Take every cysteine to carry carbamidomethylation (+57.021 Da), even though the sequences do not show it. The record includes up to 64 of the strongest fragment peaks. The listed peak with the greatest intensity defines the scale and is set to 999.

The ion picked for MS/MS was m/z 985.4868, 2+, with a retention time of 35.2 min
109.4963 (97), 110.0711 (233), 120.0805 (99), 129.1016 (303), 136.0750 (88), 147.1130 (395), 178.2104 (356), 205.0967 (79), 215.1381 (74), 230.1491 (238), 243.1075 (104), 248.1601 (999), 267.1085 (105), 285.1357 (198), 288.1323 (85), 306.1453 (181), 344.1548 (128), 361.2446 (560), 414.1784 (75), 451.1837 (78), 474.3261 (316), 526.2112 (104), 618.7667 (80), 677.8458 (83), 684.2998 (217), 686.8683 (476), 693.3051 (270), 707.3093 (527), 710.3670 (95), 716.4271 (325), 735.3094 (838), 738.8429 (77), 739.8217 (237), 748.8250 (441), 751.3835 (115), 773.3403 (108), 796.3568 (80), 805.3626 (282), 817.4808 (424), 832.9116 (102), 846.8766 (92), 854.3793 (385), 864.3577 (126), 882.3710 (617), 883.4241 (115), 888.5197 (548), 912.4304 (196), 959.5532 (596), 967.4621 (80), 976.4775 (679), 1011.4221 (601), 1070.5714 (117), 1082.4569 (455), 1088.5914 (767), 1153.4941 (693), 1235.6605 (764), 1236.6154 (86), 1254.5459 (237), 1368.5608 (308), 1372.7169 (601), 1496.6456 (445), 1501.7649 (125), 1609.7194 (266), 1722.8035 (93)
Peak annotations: 147.1130: y(1), 248.1601: y(2), 361.2446: y(3), 474.3261: y(4), 716.4271: y(7), 817.4808: y(8), 888.5197: y(9), 959.5532: y(10), 1088.5914: y(11), 1235.6605: y(12), 1372.7169: y(13), 686.8683: y(13) 2+, 1501.7649: y(14), 751.3835: y(14) 2+, 832.9116: y(15) 2+, 883.4241: y(16) 2+, 205.0967: b(2), 306.1453: b(3), 735.3094: b(6), 882.3710: b(7), 1011.4221: b(8), 1082.4569: b(9), 1153.4941: b(10), 1254.5459: b(11), 1368.5608: b(13), 1496.6456: b(14), 748.8250: b(14) 2+, 1609.7194: b(15), 805.3626: b(15) 2+, 1722.8035: b(16), 912.4304: b(17) 2+, 129.1016: y(1)-H2O, 230.1491: y(2)-H2O, 1070.5714: y(11)-H2O, 677.8458: y(13)-H2O 2+, 288.1323: b(3)-H2O, 864.3577: b(7)-H2O, 618.7667: b(11)-H2O 2+, 739.8217: b(14)-H2O 2+, 796.3568: b(15)-H2O 2+, 707.3093: a(6), 854.3793: a(7), 976.4775: prec-H2O 2+, 215.1381: int(LT), 243.1075: int(GGQ), 267.1085: int(EH), 285.1357: int(HF), 344.1548: int(TGGQ), 414.1784: int(EHF), 451.1837: int(GTYE), 110.0711: Imm-H, 120.0805: Imm-F, 136.0750: Imm-Y
Call: FGTYEHFEAATGGQLLTK
Confidence in the match: 99%
Monoisotopic mass: 1968.9581 Da | Precursor mass error: +0.5 ppm | Intensity explained: 92% | Bond coverage: 15 of 17 | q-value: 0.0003

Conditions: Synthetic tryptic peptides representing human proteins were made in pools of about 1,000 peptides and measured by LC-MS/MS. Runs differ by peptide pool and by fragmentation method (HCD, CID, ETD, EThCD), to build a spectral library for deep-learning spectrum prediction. Mass spectrometer: Orbitrap Fusion ETD. Fragmentation method: HCD. Source: synthetic peptides.